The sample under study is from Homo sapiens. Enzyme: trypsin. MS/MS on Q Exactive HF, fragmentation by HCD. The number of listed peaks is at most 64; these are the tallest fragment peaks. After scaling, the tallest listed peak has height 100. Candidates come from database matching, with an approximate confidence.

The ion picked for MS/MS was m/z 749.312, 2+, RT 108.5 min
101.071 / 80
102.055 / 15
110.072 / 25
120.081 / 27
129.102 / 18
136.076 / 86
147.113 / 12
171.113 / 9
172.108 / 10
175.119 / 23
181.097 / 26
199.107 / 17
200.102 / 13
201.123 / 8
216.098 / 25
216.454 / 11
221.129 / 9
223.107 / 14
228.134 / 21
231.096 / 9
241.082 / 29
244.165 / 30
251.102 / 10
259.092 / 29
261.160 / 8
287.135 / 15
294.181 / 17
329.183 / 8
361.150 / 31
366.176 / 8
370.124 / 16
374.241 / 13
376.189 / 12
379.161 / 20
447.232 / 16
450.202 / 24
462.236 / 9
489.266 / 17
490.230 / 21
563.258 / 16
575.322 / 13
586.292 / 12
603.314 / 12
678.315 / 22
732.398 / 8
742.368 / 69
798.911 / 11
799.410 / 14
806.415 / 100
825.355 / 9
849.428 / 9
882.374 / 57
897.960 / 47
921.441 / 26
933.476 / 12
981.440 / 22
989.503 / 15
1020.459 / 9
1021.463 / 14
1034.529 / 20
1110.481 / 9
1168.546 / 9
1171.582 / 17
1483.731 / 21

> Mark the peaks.
102.055 = a1, 120.081 = imm. F, 175.119 = y1, 231.096 = a2, 241.082 = b2-H2O, 259.092 = b2, 370.124 = b3-H2O, 563.258 = y4, 825.355 = y6, 882.374 = y7, 981.440 = y8, 1110.481 = y9

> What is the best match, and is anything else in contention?
1) EEEEVGFDWSDR [0.99]
Another precursor seems to contribute: YSQAPTLPSGAHLDPYVAGSGR (3+, m/z 748.71): 251.102 = b2, 379.161 = b3, 447.232 = y5, 806.415 = y8, 921.441 = y9, 1034.529 = y10, 1171.582 = y11, 1483.731 = y15